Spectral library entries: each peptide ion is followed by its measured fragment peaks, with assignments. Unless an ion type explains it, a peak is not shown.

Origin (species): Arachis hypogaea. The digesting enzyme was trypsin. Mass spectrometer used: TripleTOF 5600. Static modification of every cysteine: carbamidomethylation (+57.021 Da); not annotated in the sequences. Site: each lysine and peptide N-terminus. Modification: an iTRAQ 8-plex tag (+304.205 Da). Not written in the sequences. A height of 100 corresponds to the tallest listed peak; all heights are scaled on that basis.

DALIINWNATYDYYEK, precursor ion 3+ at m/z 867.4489
```
1021.507 | 14 y5
944.568 | 17 b6
906.482 | 14 y4
830.532 | 23 b5
743.420 | 16 y3
717.438 | 50 b4
604.354 | 100 b3
580.351 | 14 y2
576.363 | 19 a3
491.273 | 40 b2
463.278 | 9 a2
451.313 | 58 y1
420.235 | 43 b1
392.241 | 12 a1
159.090 | 44 imm(W)
136.073 | 31 imm(Y)
```
Reliability: secure, 99%

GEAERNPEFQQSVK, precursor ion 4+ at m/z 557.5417
```
1334.667 | 51 b9
1187.584 | 83 b8
961.511 | 44 b6
944.481 | 14 b6-NH3
731.857 | 35 b10²⁺
637.410 | 21 y3
550.385 | 35 y2
451.325 | 100 y1
362.236 | 30 b1
305.211 | 42 whole tag
```
Reliability: secure, 99%

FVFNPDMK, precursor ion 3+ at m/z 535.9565
```
812.446 | 10 b4
794.449 | 8 b4-H2O
794.444 | 5 y4
698.430 | 8 b3
697.389 | 9 y3
679.375 | 4 y3-H2O
670.434 | 8 a3
551.349 | 45 b2
523.355 | 7 a2
452.277 | 100 b1
451.318 | 29 y1
424.279 | 38 a1
```
Reliability: secure, 99%

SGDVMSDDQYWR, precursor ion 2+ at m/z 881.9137
```
1762.796 | 100 parent
1402.588 | 1 b10
1371.579 | 2 y11
1199.517 | 4 y9
1111.497 | 1 b8
996.456 | 3 b7
969.391 | 2 y7
794.411 | 2 b5
767.333 | 4 y5
663.363 | 3 b4
652.320 | 6 y4
635.295 | 2 y4-NH3
564.295 | 5 b3
524.270 | 1 y3
507.236 | 2 y3-NH3
392.243 | 3 b1
305.211 | 1 whole tag
175.119 | 3 y1
```
Reliability: secure, 99%